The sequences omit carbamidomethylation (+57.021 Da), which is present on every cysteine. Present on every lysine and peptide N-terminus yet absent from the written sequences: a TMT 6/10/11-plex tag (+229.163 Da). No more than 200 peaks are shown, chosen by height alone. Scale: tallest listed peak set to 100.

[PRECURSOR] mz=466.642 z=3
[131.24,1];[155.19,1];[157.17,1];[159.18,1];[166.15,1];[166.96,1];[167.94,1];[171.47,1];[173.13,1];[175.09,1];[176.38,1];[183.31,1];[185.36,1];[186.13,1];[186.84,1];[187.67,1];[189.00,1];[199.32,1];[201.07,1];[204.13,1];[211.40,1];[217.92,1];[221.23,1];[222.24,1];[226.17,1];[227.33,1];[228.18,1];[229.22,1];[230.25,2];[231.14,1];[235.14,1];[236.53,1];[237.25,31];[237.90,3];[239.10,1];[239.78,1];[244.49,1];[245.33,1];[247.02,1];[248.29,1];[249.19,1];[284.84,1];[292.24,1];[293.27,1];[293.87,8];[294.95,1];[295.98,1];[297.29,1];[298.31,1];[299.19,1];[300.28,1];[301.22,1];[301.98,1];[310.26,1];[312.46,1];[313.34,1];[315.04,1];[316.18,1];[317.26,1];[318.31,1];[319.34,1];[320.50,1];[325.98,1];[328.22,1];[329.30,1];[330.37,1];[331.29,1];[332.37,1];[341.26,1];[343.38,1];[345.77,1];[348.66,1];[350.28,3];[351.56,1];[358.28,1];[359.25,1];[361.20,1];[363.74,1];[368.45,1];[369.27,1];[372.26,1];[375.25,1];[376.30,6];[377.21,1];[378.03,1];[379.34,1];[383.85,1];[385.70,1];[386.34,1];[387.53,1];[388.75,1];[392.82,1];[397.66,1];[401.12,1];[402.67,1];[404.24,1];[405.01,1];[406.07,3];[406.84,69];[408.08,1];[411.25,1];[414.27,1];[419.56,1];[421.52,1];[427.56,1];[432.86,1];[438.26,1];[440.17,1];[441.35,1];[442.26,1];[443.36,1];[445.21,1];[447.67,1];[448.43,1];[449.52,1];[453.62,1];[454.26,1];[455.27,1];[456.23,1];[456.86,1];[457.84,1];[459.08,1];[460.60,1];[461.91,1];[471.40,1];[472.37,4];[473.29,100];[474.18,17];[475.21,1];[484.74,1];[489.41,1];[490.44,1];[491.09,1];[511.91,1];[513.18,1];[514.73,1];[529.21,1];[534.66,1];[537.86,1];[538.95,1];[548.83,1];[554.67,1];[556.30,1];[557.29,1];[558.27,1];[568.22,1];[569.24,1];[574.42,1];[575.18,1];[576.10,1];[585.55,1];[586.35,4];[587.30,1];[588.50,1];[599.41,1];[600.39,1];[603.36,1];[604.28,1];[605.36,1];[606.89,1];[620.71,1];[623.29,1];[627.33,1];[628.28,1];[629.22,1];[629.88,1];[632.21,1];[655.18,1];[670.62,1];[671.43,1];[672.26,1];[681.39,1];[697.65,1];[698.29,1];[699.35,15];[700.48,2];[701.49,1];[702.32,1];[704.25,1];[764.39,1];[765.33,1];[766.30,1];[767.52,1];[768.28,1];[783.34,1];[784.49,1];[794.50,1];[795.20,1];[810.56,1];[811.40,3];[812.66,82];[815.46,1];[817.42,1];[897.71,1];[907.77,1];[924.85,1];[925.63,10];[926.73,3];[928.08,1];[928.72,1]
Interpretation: VLDAALLPK, firm, 99%
Molecular formula: C60[13C]8H118N12[15N]2O16
Theoretical neutral mass: 1396.9059 Da
Explained intensity: 89%
Backbone bonds with an ion: 3 of 8
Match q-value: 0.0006
Species: Paratrimastix pyriformis
Measured neutral mass: 1396.904 Da
Fragment annotation:
mz,ion
237.25,y2^2
293.87,y3^2
376.30,y1
377.21,y1 M+1
406.84,b6^2
473.29,y2
474.18,y2 M+1
586.35,y3
587.30,y3 M+1
699.35,b5 or y4
812.66,b6
925.63,b7
926.73,b7 M+1

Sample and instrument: Sample from Paratrimastix pyriformis. Recorded for this sample: material: cells; tmt channels: differential centrifugation subcellular fractions (LOPIT). Proteolysis was carried out with trypsin. Peptides were fragmented with CID and the spectra were recorded on Orbitrap Fusion. MS2 resolution: low (0.5 m/z tolerance).